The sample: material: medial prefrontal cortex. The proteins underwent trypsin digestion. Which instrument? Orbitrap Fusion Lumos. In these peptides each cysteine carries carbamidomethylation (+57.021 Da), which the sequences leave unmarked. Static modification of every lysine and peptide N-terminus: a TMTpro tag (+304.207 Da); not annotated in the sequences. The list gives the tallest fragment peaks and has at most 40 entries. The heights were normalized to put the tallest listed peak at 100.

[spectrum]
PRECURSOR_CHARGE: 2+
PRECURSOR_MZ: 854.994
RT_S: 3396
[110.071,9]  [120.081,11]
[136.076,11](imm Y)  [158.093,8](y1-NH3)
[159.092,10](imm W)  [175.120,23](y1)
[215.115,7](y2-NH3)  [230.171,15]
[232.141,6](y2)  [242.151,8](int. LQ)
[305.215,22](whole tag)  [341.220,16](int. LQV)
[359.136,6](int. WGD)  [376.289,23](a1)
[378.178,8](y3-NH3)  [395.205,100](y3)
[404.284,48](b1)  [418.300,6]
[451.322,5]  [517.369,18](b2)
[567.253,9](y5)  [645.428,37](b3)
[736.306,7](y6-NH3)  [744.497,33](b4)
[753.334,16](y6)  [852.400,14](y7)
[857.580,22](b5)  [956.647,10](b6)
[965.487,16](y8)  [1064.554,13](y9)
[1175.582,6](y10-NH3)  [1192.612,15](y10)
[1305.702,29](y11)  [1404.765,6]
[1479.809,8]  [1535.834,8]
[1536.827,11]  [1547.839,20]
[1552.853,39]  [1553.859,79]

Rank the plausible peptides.
VLQVIVWGDYGR
Estimated probability: 99%
Runners-up: none in contention

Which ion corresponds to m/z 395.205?
The m/z 395.205 peak is y3, meaning the last 3 residues (YGR), charge 1+.

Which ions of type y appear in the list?
y1, y2, y3, y5, y6, y7, y8, y9, y10 and y11.